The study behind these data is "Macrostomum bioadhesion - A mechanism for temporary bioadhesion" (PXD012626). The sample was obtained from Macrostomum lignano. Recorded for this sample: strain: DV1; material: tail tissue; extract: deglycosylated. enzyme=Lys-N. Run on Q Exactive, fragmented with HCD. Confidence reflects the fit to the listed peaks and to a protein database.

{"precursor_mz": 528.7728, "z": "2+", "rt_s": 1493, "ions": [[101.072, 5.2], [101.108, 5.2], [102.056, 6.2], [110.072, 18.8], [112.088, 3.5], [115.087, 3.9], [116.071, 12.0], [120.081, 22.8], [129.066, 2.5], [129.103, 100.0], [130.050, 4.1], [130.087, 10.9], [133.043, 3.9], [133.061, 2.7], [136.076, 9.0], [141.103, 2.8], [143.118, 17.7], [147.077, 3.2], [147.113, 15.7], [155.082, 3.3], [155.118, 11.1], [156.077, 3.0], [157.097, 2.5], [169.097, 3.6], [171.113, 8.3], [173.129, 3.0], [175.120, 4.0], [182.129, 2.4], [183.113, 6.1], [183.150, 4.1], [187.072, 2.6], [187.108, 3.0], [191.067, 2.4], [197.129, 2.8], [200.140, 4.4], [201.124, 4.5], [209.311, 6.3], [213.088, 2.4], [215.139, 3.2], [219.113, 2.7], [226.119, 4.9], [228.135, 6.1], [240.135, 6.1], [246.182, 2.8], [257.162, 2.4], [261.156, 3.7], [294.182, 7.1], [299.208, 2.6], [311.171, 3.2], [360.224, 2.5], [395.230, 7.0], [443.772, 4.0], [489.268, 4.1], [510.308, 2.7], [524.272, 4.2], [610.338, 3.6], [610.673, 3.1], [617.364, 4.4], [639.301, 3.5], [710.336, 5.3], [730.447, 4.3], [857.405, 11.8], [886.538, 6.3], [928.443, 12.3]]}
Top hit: KAFADETFK [almost certain]
PTMs: none | Molecular formula: C49H73N11O15 | Theoretical neutral mass: 1055.5288 Da | Precursor neutral mass: 1055.531 Da | Residues the ladder does not order: none
Peak assignments:
147.11,y1 +K
294.18,y2 +F
395.23,y3 +T
524.27,y4 +E
639.30,y5 +D
710.34,y6 +A
857.41,y7 +F
928.44,y8 +A
200.14,b2 +KA
129.10,y1-H2O
130.09,y1-NH3
182.13,b2-H2O
183.11,b2-NH3
101.11,a1
102.06,Imm-E
120.08,Imm-F